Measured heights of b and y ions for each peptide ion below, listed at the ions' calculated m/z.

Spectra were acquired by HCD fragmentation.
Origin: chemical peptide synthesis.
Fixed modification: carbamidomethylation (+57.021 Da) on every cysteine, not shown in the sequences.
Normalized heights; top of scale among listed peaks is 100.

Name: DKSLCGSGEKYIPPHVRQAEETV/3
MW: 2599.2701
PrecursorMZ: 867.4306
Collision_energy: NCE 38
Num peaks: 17
110.07 26 immonium H
118.09 12 y1
219.13 26 y2
244.13 35 b2
331.16 23 b3
444.25 16 b4
583.30 15 y10^2+
604.28 23 b5
631.83 28 y11^2+
832.42 18 y7
931.48 20 y8
934.39 15 b9
1062.49 12 b10
1068.54 19 y9
1165.60 53 y10
1225.55 9 b11
1262.65 100 y11

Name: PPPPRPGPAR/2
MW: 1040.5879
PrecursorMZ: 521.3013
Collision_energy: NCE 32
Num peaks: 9
175.12 32 y1
195.11 12 b2
375.72 3 y7^2+
424.25 70 y8^2+
472.77 100 y9^2+
497.28 12 y5
847.49 22 y8
867.48 14 b9
944.54 6 y9

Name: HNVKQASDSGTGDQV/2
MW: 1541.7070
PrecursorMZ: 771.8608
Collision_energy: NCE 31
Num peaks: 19
246.14 33 y2
252.11 68 b2
351.18 38 b3
479.27 16 b4
591.78 13 b12^2+
607.33 16 b5
649.29 100 b13^2+
663.29 11 y7
678.37 27 b6
713.32 59 b14^2+
765.40 11 b7
880.43 40 b8
967.46 19 b9
1024.48 29 b10
1125.53 22 b11
1182.55 21 b12
1192.54 13 y12
1291.61 9 y13
1297.58 39 b13

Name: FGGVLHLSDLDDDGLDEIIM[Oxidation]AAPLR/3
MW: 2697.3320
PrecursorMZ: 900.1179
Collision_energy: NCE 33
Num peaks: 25
175.12 35 y1
262.12 7 b3
385.26 100 y3
394.23 6 y7^2+
456.29 55 y4
527.33 67 y5
611.33 26 b6
674.37 60 y6
692.82 6 b13^2+
721.33 7 b14^2+
724.41 25 b7
787.45 73 y7
811.45 8 b8
835.39 21 b16^2+
900.53 55 y8
926.47 20 b9
1029.58 16 y9
1039.56 20 b10
1144.60 29 y10
1154.58 20 b11
1269.61 17 b12
1384.64 18 b13
1441.66 41 b14
1554.74 10 b15
1798.81 6 b17

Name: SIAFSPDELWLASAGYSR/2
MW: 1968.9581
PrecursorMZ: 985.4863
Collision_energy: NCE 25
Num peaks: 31
175.12 2 y1
201.12 19 b2
262.15 5 y2
272.16 38 b3
419.23 11 b4
425.21 3 y3
482.24 14 y4
506.26 16 b5
553.27 12 y5
640.30 32 y6
711.34 35 y7
718.34 1 b7
732.86 35 y13^2+
776.38 20 y14^2+
824.43 32 y8
847.38 3 b8
849.91 9 y15^2+
885.43 12 y16^2+
960.47 4 b9
1010.51 39 y9
1123.59 13 y10
1146.55 3 b10
1252.63 6 y11
1259.63 4 b11
1330.67 3 b12
1367.66 5 y12
1417.70 1 b13
1464.71 100 y13
1551.74 46 y14
1698.81 9 y15
1769.85 5 y16

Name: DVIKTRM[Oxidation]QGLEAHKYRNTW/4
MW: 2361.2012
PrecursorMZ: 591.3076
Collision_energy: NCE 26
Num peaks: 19
205.10 7 y1
215.10 26 b2
328.19 7 b3
357.22 3 b6^2+
434.23 23 y6^2+
499.26 6 b13^3+
502.76 7 y7^2+
538.28 52 y8^2+
541.96 36 b14^3+
576.29 10 y4
636.32 34 y15^3+
644.34 24 b11^2+
679.01 65 y16^3+
679.86 7 b12^2+
716.71 100 y17^3+
720.04 5 b18^3+
739.35 26 y5
748.39 12 b13^2+
867.45 16 y6

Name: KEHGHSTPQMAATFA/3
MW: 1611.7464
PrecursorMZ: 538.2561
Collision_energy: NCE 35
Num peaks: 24
237.12 61 y2
258.14 4 b2
295.15 2 b5^2+
338.17 3 y3
338.66 1 b6^2+
389.19 6 b7^2+
395.20 6 b3
437.71 5 b8^2+
452.23 4 b4
501.74 100 b9^2+
567.26 65 b10^2+
581.27 3 y11^2+
589.28 15 b5
602.78 63 b11^2+
609.78 1 y12^2+
638.30 29 b12^2+
676.32 3 b6
688.82 8 b13^2+
739.34 1 y7
777.36 16 b7
874.42 2 b8
1002.48 10 b9
1133.52 3 b10
1204.55 2 b11

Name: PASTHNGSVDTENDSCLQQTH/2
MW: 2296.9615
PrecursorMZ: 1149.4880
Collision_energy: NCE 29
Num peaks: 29
156.08 100 y1
257.12 79 y2
385.18 49 y3
494.24 54 b5
513.24 18 y4
608.28 46 b6
626.33 15 y5
665.30 17 b7
752.33 17 b8
786.36 15 y6
836.83 8 b16^2+
851.40 46 b9
873.39 65 y7
957.40 12 b18^2+
966.43 81 b10
971.40 51 y17^2+
1021.43 30 b19^2+
1021.93 28 y18^2+
1065.44 32 y19^2+
1071.95 17 b20^2+
1100.96 14 y20^2+
1102.46 35 y9
1196.52 36 b12
1231.50 9 y10
1310.56 15 b13
1332.55 39 y11
1425.59 29 b14
1447.58 42 y12
1690.70 13 y15

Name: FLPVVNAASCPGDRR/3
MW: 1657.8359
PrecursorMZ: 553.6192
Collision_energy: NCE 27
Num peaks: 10
166.11 2 y2^2+
261.16 8 b2
331.22 4 y2
459.71 2 y8^2+
495.23 3 y9^2+
552.25 10 y10^2+
601.79 29 y11^2+
651.32 10 y12^2+
699.85 100 y13^2+
756.39 1 y14^2+

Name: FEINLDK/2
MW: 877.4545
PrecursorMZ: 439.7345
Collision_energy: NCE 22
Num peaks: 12
147.11 3 y1
262.14 5 y2
277.12 54 b2
301.68 1 y5^2+
366.20 1 y6^2+
375.22 3 y3
390.20 2 b3
489.27 17 y4
504.25 1 b4
602.35 100 y5
617.33 1 b5
731.39 31 y6

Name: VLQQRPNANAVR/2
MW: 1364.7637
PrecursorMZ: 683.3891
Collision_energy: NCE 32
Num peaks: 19
175.12 100 y1
213.16 16 b2
274.19 7 y2
341.22 18 b3
345.22 5 y3
371.20 6 y7^2+
449.25 6 y8^2+
459.27 7 y4
511.28 10 b9^2+
513.28 5 y9^2+
530.30 6 y5
546.80 20 b10^2+
577.31 12 y10^2+
596.33 5 b11^2+
625.38 29 b5
633.85 5 y11^2+
741.40 100 y7
1021.55 9 b9
1191.66 43 b11

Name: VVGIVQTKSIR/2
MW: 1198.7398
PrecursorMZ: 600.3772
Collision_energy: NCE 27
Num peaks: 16
175.12 10 y1
199.14 20 b2
256.17 29 b3
369.25 21 b4
375.24 11 y3
416.26 14 y7^2+
468.32 5 b5
472.80 11 y8^2+
501.31 100 y9^2+
503.33 5 y4
550.84 38 y10^2+
604.38 20 y5
732.44 40 y6
825.52 2 b8
831.50 73 y7
1001.61 71 y9